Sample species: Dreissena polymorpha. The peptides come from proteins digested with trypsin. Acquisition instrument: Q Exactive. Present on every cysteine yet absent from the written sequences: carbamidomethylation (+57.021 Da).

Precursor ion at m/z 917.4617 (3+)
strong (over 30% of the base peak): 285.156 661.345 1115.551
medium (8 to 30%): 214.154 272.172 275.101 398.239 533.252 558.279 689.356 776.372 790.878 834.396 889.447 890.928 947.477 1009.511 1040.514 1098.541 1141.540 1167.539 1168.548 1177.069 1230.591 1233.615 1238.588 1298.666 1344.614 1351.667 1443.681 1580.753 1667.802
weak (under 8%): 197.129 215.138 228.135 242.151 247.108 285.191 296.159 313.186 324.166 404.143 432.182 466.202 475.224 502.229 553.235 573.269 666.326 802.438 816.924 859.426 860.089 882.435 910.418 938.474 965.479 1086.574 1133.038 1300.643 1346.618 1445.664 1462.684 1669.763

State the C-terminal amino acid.
It is arginine (R).

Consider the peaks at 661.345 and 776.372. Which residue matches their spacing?
The separation is 115.027, consistent with aspartate (D) at residue mass 115.027.

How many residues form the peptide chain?
It has 24 residues.

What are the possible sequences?
1. GVQIASDWLLSHVNDPELDKCTPR | 99%

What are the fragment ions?
ion	m/z
y2	272.17
y4	533.25
y5	661.35
y6	776.37
y7	889.45
y9	1115.55
y9 2+	558.28
y10	1230.59
y11	1344.61
y12	1443.68
y13	1580.75
y13 2+	790.88
y14	1667.80
y14 2+	834.40
y15 2+	890.93
y16 2+	947.48
y17 2+	1040.51
y19 2+	1141.54
y20 2+	1177.07
y21 2+	1233.62
b3	285.16
b4	398.24
y9-NH3	1098.54
y15-NH3 2+	882.44
y16-H2O 2+	938.47
y19-NH3 2+	1133.04
y20-NH3 2+	1168.55
int. QI-CO	214.15
int. VQ	228.14
int. QI	242.15
int. QIA	313.19
int. SHV	324.17
int. HVND	466.20
int. SDWL	502.23

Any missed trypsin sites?
No cut occurred after K20, so the count is 1.